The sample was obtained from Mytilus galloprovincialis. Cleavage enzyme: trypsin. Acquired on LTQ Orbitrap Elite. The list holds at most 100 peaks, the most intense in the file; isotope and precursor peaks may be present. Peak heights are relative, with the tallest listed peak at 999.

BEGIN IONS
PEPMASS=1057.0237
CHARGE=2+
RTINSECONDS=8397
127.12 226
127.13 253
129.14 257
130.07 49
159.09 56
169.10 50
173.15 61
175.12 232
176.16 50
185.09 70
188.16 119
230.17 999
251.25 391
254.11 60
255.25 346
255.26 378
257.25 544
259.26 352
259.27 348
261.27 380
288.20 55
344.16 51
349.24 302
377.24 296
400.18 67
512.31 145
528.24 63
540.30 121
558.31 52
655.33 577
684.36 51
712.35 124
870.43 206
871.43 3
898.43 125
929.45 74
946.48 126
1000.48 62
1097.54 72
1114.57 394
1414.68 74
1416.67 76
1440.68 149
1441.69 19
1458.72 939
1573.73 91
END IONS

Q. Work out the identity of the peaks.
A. 175.12 -> y1 | 288.20 -> y2 | 946.48 -> y8 | 1114.57 -> y10 | 1458.72 -> y13 | 377.24 -> b1 | 540.30 -> b2 | 655.33 -> b3 | 712.35 -> b4 | 898.43 -> b5 | 929.45 -> y8-NH3 | 1097.54 -> y10-NH3 | 349.24 -> a1 | 512.31 -> a2 | 684.36 -> a4 | 169.10 -> internal PA | 185.09 -> internal PS | 344.16 -> internal SQQ | 400.18 -> internal PSSQ | 528.24 -> internal PSSQQ | 159.09 -> imm W | 230.17 -> cleaved tag | 127.12 -> tag reporter | 127.13 -> tag reporter | 129.14 -> tag reporter

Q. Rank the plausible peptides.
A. [+229.1629]-FYN[+0.9840]GWTPAPSSQQMIR (almost certain)

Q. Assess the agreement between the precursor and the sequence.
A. Theoretical m/z = 1057.0224, thus error = +1.3 ppm.

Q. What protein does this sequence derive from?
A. Epidermal growth factor receptor kinase substrate 8 (MGAL_10B049922, A0A8B6GM96), residues 406 to 421.

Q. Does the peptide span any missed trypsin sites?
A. The peptide contains none.

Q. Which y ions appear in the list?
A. y1, y2, y8, y10 and y13.